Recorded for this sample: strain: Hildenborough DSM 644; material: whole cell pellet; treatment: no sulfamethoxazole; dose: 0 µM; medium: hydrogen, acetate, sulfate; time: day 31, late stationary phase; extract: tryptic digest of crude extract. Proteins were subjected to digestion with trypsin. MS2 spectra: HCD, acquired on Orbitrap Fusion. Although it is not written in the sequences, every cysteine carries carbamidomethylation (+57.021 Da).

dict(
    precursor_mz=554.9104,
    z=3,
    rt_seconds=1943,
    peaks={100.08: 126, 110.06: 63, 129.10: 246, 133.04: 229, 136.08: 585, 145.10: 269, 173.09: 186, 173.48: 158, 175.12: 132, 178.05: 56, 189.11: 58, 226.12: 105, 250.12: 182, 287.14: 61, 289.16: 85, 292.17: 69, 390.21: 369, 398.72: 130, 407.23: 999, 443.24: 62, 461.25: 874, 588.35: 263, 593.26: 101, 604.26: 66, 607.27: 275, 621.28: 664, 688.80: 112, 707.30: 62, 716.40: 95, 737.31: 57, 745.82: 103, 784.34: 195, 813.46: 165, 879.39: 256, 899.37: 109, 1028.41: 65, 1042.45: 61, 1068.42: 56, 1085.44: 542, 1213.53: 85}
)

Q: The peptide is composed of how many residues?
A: It has 14 residues.

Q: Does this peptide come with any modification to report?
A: No, none to report.

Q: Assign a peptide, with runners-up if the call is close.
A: ATNYKGEDYCATNR (confident, 99%)

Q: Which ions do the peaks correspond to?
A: 133.04 = imm C(cam) | 136.08 = imm Y | 145.10 = a2 | 173.09 = b2 | 175.12 = y1 | 287.14 = b3 | 289.16 = y2 | 292.17 = int(YK) | 390.21 = y3 | 443.24 = y4-H2O | 461.25 = y4 | 604.26 = y5-NH3 | 607.27 = y10++ | 621.28 = y5 | 688.80 = y11++ | 737.31 = y12-NH3++ | 745.82 = y12++ | 784.34 = y6 | 879.39 = b8 | 899.37 = y7 | 1028.41 = y8 | 1042.45 = b9 | 1068.42 = y9-NH3 | 1085.44 = y9 | 1213.53 = y10

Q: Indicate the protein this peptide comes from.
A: Adenylyl-sulphate reductase, alpha subunit (aprA, Q72DT2), residues 301 to 314.

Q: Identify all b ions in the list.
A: b2, b3, b8 and b9.